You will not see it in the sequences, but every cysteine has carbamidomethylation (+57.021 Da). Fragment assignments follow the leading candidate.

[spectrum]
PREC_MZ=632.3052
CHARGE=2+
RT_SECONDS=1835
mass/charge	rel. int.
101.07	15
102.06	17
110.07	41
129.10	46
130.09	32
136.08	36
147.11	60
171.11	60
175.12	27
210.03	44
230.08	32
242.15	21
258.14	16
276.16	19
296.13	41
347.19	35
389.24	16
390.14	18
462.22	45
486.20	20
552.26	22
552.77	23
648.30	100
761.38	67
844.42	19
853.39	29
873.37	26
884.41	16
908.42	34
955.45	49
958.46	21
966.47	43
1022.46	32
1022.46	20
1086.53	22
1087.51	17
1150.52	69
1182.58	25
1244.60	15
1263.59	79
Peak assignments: 147.11 -> y1 +K, 276.16 -> y2 +E, 347.19 -> y3 +A, 462.22 -> y4 +D, 648.30 -> y5 +W, 761.38 -> y6 +I, 908.42 -> y7 +M(+15.99), 1022.46 -> y8 +N, 1150.52 -> y10 +GA, 171.11 -> b2 +IG, 242.15 -> b3 +A, 129.10 -> y1-H2O, 130.09 -> y1-NH3, 258.14 -> y2-H2O, 844.42 -> y7-CH4SO, 958.46 -> y8-CH4SO, 1086.53 -> y10-CH4SO, 486.20 -> b5-NH3, 390.14 -> int(GANM(+15.99)), 102.06 -> imm. E
Possible sequences: {"IGANM(+15.99)IWDAEK": "99%"}
Formula: C55H86N14O18S; Intensity explained: 54%; Stretches of unproven order: none

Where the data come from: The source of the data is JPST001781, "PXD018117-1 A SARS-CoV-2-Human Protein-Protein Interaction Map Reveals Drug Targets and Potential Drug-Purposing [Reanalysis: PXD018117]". Tagged SARS-CoV-2 proteins expressed in human cells, affinity purified with interacting host proteins, digested and analysed by LC-MS/MS on a Q Exactive Plus; results processed with MaxQuant. The proteins were cleaved with trypsin. Acquired on Q Exactive Plus.